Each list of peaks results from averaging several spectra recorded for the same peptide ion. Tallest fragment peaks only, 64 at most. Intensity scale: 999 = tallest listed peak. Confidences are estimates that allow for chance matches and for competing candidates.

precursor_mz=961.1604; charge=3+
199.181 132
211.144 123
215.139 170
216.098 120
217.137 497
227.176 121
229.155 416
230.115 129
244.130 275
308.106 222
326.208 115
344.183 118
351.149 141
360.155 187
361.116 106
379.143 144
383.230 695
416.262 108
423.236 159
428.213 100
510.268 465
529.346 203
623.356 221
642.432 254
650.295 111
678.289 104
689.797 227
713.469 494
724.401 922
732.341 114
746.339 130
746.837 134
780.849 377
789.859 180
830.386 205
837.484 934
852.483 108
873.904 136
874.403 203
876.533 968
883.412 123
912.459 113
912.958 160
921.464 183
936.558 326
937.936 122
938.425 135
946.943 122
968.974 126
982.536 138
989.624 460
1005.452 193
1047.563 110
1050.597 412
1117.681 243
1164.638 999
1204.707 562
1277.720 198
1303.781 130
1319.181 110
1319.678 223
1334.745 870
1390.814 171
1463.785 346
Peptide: MIDWQDLHHSDLSVSQLYALLQLR (very strong)
Cleavages seen: 13 of 23
Identified fragments: {"217.14": "a2+", "360.16": "b3+", "416.26": "y3+", "529.35": "y4+", "642.43": "y5+", "689.80": "b11++", "713.47": "y6+", "746.34": "b12++", "746.84": "b12++ 13C", "780.85": "b13-H2O++", "789.86": "b13++", "830.39": "b14-H2O++", "873.90": "b15-H2O++", "874.40": "b15-NH3++", "876.53": "y7+", "937.94": "b16-H2O++", "938.43": "b16-NH3++", "946.94": "b16++", "989.62": "y8+", "1117.68": "y9+", "1204.71": "y10+", "1303.78": "y11+", "1319.18": "y22++", "1319.68": "y22++ 13C", "1390.81": "y12+"}

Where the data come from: Sample organism: Escherichia coli. Ion dissociation was performed by HCD.